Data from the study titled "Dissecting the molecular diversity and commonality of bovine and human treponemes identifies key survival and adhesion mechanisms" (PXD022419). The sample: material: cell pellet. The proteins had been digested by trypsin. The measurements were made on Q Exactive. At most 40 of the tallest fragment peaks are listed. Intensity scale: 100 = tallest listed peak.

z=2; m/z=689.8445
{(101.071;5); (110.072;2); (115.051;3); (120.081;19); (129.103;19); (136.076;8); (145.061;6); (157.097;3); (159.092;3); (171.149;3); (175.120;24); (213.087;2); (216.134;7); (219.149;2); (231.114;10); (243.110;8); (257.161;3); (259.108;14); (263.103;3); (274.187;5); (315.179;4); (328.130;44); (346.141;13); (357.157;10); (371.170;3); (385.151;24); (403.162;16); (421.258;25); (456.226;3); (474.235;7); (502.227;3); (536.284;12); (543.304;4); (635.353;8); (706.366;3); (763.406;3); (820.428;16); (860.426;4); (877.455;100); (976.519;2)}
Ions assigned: y1 175.120; y2 274.187; y3 421.258; y4 536.284; y5 635.353; y6 763.406; y7 820.428; y8 877.455; y9 976.519; b2 259.108; b3 346.141; b4 403.162; b5 502.227; y2-NH3 257.161; y8-NH3 860.426; b3-H2O 328.130; b4-H2O 385.151; a2 231.114; a5 474.235; internal GG 115.051; internal GV-CO 129.103; internal SG 145.061; internal GV 157.097; internal GGQ 243.110; internal DF 263.103; imm. Q 101.071; imm. F 120.081
Candidate peptides:
1. (pyro)-QFSGVGGQVDFVR, probability 99%
Molecular formula: C62H91N17O19 | Calculated mass: 1377.6677 Da | Intensity explained: 88% | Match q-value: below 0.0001 | Protein match: 4-hydroxybutyrate CoA-transferase (HMPREF9195_01873, A0AA87NTL5) | Measured neutral mass: 1377.674 Da